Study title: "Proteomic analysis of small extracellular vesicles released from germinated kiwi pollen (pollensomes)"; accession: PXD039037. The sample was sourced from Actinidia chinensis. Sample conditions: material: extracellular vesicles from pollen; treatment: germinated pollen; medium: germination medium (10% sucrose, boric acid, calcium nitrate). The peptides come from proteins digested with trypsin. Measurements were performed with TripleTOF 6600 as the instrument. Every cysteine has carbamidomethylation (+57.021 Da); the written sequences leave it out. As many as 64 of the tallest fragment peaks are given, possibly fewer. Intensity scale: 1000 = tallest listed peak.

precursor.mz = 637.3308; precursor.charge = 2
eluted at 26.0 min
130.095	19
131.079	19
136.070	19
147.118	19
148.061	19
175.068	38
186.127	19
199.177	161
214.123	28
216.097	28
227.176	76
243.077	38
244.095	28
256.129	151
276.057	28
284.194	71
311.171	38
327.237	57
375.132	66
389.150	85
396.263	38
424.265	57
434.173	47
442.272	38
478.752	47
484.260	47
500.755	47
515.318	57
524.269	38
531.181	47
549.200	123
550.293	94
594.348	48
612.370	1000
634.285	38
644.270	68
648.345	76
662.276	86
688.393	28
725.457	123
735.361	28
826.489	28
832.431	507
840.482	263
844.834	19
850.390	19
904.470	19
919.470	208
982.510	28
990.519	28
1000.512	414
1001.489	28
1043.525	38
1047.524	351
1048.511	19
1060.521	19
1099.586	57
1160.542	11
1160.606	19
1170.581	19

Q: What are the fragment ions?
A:
y5 515.32
y6 612.37
y7 725.46
y8 840.48
y9 1000.51
y9^2 500.76
y10 1099.59
y10^2 550.29
b4 434.17
b5 549.20
b6 662.28
y9-18 982.51
b3-18 256.13
b5-18 531.18
b6-18 644.27
a6 634.29
internal VCD 375.13
internal CDI 389.15

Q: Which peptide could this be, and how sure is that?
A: {"SSVCDIPPTGLK": 0.90}

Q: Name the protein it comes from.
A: Tubulin beta chain (CEY00_Acc23558, A0A2R6PZJ6), residues 355 to 366; number of other genes with the same peptide: 2.

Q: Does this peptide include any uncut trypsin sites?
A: Count: 0.

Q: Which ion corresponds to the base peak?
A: m/z 612.370 is y6: the last 6 residues (PPTGLK), charge 1+.